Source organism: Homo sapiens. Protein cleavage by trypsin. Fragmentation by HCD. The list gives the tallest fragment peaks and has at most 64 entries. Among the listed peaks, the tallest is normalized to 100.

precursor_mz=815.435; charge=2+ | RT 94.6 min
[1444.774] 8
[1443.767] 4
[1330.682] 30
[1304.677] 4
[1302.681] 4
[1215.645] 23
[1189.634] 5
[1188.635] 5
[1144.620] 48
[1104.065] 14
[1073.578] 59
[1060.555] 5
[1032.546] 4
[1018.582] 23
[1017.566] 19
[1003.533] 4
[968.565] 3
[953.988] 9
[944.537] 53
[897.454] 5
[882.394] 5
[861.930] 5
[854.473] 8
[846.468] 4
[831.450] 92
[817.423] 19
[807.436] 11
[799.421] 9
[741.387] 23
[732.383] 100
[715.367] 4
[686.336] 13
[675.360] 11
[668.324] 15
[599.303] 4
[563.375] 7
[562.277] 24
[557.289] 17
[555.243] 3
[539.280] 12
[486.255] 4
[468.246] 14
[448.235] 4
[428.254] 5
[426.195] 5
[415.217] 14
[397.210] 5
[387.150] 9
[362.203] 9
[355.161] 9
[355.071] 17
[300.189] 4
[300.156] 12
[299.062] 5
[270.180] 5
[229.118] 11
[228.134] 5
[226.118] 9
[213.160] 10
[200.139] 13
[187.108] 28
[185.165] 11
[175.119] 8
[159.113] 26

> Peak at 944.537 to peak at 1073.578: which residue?
Subtraction gives 129.041, which matches the residue mass of glutamine (Q) with deamidation (129.043).

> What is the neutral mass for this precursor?
1628.855 Da, from (m/z − 1.00728) × 2.

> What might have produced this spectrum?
{"SVLDAAQ[Deamidated]IVGLNC[Carbamidomethyl]LR": 0.99}

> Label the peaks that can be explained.
732.383	y6
831.450	y7
1073.578	y9
944.537	y8
1144.620	y10
1330.682	y12
187.108	b2
159.113	a2
562.277	y4
1215.645	y11
557.289	b6
668.324	b7-H2O
468.246	b5-H2O
415.217	b4
686.336	b7
200.139	int. LN-CO
539.280	b6-H2O
300.156	int. LDA
229.118	int. LD
675.360	y5
185.165	int. VL-CO
213.160	int. VL
387.150	int. DAAQ[Deamidated]
799.421	b8
175.119	y1
228.134	int. LN
397.210	b4-H2O
270.180	int. IVG
300.189	b3
486.255	b5
448.235	y3
1443.767	y13